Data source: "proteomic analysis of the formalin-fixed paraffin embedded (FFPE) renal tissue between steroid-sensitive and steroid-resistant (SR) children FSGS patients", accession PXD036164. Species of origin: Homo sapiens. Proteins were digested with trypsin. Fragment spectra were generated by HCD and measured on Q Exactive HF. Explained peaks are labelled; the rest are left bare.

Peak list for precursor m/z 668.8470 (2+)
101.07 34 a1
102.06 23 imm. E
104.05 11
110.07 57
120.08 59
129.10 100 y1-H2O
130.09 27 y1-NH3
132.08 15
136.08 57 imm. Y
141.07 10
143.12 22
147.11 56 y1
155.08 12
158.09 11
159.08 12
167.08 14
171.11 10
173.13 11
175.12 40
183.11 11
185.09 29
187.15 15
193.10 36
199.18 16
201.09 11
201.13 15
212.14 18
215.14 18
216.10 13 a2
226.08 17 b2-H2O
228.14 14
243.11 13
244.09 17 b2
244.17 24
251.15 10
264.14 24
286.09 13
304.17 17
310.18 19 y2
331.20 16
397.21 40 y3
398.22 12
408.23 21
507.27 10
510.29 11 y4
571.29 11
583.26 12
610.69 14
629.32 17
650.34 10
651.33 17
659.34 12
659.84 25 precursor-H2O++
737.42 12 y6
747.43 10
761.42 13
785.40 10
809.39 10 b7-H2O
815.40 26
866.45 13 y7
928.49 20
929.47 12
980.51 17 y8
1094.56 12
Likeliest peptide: QDLNENLISYK
Probability correct: 0.99
Modified residues: none | Calculated monoisotopic mass: 1335.6670 Da | Mass error: +9.3 ppm | Share of listed intensity explained: 37% | Cleavages seen: 8 of 10 | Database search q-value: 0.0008 | Protein: FRAS1-related extracellular matrix protein 2 (FREM2, Q5SZK8) | Stretches of unproven order: Q1-D2, N6-L7